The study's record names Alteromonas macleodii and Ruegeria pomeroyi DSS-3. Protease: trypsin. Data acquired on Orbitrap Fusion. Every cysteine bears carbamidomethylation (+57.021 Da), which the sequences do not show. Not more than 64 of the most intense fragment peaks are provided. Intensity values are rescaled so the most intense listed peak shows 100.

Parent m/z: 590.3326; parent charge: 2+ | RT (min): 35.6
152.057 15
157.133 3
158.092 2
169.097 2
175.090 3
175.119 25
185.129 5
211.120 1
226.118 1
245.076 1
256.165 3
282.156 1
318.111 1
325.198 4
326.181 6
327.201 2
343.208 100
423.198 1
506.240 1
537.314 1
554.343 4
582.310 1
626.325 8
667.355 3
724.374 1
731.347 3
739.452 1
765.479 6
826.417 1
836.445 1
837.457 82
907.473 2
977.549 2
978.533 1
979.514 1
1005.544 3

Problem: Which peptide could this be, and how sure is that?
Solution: LAAAARPADPAR
Assignment confidence: 99%
Not ruled out: none found

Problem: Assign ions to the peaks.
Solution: 343.208 y(3); 837.457 b(9); 175.119 y(1); 626.325 y(6); 326.181 y(3)-NH3; 185.129 b(2); 554.343 b(6); 325.198 y(3)-H2O; 157.133 a(2); 256.165 b(3); 1005.544 b(11); 327.201 b(4); 169.097 int. PA; 158.092 y(1)-NH3; 977.549 a(11); 907.473 y(9)-NH3; 836.445 y(8)-NH3; 537.314 b(6)-NH3